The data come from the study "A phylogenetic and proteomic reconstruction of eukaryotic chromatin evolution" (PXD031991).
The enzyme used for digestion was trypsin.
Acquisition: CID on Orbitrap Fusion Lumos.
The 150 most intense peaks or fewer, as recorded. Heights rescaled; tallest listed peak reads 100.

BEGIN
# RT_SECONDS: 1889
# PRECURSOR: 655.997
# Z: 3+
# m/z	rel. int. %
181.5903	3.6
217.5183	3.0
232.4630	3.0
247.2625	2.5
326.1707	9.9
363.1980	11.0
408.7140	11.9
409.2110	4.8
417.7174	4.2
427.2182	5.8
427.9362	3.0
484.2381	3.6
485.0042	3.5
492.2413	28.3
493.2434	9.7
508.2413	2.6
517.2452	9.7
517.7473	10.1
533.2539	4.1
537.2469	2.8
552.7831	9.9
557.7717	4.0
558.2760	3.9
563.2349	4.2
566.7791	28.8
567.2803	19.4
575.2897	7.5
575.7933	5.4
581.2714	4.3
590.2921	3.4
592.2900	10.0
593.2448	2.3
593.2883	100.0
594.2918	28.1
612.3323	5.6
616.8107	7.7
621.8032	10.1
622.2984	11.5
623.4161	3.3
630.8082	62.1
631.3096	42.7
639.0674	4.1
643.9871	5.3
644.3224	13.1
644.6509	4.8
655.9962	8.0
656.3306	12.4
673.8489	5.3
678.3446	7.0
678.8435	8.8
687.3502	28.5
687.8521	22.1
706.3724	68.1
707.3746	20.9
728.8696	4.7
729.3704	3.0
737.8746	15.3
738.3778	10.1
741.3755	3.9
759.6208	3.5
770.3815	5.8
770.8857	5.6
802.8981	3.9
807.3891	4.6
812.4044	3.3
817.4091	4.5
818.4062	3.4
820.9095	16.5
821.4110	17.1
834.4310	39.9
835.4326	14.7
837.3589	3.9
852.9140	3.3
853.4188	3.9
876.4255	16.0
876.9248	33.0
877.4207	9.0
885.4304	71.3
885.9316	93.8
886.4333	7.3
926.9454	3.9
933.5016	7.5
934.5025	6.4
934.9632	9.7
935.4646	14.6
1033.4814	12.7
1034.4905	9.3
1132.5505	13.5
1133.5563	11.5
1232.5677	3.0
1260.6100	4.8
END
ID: PVETGKEYEVQITETSR
Confidence in the match: 99%
Modifications: none; Explained intensity: 88%; Bond coverage: 14 of 16; Protein: Deoxyribonuclease/rho motif related TRAM protein (NVIE_026250, A0A060HK34)
Assignments: y3 at 363.20, y4 at 492.24, y5 at 593.29, y6 at 706.37, y7 at 834.43, y7^2+ at 417.72, y8 at 933.50, y13^2+ at 770.38, y14^2+ at 820.91, y15^2+ at 885.43, y16^2+ at 934.96, b3 at 326.17, b4 at 427.22, b5 at 484.24, b6 at 612.33, b7 at 741.38, b9 at 1033.48, b9^2+ at 517.25, b10 at 1132.55, b10^2+ at 566.78, b11 at 1260.61, b11^2+ at 630.81, b12^2+ at 687.35, b13^2+ at 737.87, b15^2+ at 852.91, y7-NH3 at 817.41, y7-H2O^2+ at 408.71, y15-H2O^2+ at 876.43, y15-NH3^2+ at 876.92, b9-H2O^2+ at 508.24, b10-H2O^2+ at 557.77, b11-H2O^2+ at 621.80, b11-NH3^2+ at 622.30, b12-H2O^2+ at 678.34, b12-NH3^2+ at 678.84, b13-H2O^2+ at 728.87, precursor^3+ at 656.00, y4 isotope at 493.24, b9^2+ isotope at 517.75, b10-H2O^2+ isotope at 558.28, b10^2+ isotope at 567.28, y5 isotope at 594.29, b11^2+ isotope at 631.31, precursor^3+ isotope at 656.33, b12^2+ isotope at 687.85, y6 isotope at 707.37, b13-H2O^2+ isotope at 729.37, b13^2+ isotope at 738.38, y13^2+ isotope at 770.89, y7-NH3 isotope at 818.41, y14^2+ isotope at 821.41, y7 isotope at 835.43, b15^2+ isotope at 853.42, y15-NH3^2+ isotope at 877.42, y15^2+ isotope at 885.93, y15^2+ 2nd isotope at 886.43, y8 isotope at 934.50, y16^2+ isotope at 935.46, b9 isotope at 1034.49, b10 isotope at 1133.56